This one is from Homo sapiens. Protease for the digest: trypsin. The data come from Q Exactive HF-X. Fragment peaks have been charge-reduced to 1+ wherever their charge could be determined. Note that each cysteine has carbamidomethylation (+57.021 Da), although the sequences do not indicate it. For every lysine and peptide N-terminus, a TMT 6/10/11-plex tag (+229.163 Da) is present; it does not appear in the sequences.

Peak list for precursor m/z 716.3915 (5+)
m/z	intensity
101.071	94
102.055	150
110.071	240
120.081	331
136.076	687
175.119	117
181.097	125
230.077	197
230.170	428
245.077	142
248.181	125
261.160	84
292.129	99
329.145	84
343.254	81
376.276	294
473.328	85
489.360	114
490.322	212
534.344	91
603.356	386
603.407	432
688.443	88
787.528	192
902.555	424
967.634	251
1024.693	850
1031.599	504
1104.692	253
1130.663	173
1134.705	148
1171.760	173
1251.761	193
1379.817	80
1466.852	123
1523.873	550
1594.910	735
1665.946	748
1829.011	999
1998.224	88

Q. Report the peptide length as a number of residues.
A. 25 residues in total.

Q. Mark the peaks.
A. y1 376.28; y4 967.63; y5 1104.69; y6 1251.76; y7 1379.82; y8 1466.85; y9 1523.87; y10 1594.91; y11 1665.95; y12 1829.01; b1 343.25; b2 490.32; b3 603.41; b5 787.53; b6 902.56; b7 1031.60; b8 1130.66; int(DN) 230.08; int(DE) 245.08; int(FL) 261.16; int(YQ) 292.13; int(DNV) 329.15; Q immonium 101.07; E immonium 102.06; H immonium 110.07; F immonium 120.08; Y immonium 136.08; intact tag 230.17

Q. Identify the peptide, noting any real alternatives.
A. {"LFLLADEVYQDNVYAAGSQFHSFKK": "99%"}

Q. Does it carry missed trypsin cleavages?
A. 1 in total, after K24.